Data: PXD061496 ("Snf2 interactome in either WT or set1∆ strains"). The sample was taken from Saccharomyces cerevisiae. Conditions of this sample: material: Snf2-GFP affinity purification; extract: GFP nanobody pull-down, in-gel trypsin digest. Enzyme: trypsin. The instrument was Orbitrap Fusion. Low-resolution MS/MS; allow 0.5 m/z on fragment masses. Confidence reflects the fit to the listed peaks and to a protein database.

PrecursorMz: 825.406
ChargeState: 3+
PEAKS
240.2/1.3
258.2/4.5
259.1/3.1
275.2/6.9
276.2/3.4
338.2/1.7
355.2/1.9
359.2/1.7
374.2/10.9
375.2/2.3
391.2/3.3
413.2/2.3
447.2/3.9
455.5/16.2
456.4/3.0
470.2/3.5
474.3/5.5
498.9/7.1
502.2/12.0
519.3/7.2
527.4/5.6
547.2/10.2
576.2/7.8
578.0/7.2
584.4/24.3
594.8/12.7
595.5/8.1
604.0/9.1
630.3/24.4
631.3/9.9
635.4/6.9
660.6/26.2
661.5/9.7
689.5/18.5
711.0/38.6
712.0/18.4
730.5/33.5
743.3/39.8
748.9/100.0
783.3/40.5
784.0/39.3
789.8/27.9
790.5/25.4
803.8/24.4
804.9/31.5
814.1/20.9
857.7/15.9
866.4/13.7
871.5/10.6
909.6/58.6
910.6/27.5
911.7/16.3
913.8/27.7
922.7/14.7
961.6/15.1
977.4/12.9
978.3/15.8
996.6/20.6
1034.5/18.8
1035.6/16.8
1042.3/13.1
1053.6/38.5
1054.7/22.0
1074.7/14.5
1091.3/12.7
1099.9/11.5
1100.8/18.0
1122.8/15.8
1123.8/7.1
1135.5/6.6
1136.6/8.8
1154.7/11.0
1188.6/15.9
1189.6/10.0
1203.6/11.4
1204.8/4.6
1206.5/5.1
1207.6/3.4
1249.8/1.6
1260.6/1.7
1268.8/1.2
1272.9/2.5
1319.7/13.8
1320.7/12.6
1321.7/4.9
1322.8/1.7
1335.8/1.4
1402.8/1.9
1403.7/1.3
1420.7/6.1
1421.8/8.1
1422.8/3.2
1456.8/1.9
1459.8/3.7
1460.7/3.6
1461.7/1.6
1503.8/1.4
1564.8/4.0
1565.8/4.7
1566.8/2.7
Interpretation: QMDQQLQYTALTGSPNNPLVQK (probable, 90%)
Modifications: none | Elemental formula: C106H172N30O36S | Backbone bonds with an ion: 11 of 21 | Taxon: Saccharomyces cerevisiae | Precursor neutral mass: 2473.196 Da | Stretches of unproven order: Q1-Q5, Q7-T9, P15-N17, P18-L19, Q21-K22
Labelled peaks:
y2-NH3: 258.2
y2: 275.2
y3: 374.2
y8++: 455.5
y9++: 498.9
y10++: 527.4
y11++: 578.0
y5: 584.4
b14++: 783.3
y16++: 866.4
y8: 909.6
y8 M+1: 910.6
y17++: 922.7
y9: 996.6
y10: 1053.6
y10 M+1: 1054.7
b20++: 1100.8
b9: 1136.6
y11: 1154.7
b10: 1207.6
b12: 1421.8
b14: 1565.8
b14 M+1: 1566.8